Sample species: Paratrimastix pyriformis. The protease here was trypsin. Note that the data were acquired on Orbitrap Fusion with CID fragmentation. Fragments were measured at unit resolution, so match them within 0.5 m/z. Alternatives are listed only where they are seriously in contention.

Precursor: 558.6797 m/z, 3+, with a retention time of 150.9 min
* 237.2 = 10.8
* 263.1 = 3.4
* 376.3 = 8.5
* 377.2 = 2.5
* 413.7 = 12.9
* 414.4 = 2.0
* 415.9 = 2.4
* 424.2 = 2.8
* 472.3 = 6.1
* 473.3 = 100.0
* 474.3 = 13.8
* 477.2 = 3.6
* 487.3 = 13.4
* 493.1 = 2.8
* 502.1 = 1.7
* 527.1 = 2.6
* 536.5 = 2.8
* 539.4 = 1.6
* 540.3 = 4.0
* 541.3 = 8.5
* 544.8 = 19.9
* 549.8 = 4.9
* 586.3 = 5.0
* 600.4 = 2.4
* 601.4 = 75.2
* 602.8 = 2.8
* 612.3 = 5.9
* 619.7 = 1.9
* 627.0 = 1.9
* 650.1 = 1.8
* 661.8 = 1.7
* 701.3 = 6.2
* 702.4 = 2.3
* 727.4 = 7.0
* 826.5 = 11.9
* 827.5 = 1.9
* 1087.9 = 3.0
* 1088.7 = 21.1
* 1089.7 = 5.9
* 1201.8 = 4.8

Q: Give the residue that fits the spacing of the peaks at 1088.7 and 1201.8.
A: A difference of 113.1 is observed; it matches leucine or isoleucine (L/I), residue mass 113.1.

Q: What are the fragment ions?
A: 237.2 [y_2^2] | 376.3 [y_1] | 377.2 [y_1+i] | 413.7 [b_6^2] | 415.9 [y_5-H2O^2] | 473.3 [y_2] | 487.3 [b_7^2] | 544.8 [b_8^2] | 586.3 [y_3] | 601.4 [b_9^2] | 612.3 [b_4] | 701.3 [y_4] | 702.4 [y_4+i] | 727.4 [b_5] | 826.5 [b_6] | 827.5 [b_6+i] | 1088.7 [b_8] | 1089.7 [b_8+i] | 1201.8 [b_9]

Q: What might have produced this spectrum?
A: [TMT6plex]-ILGVDVFDLPK[TMT6plex]
Reliability: 0.99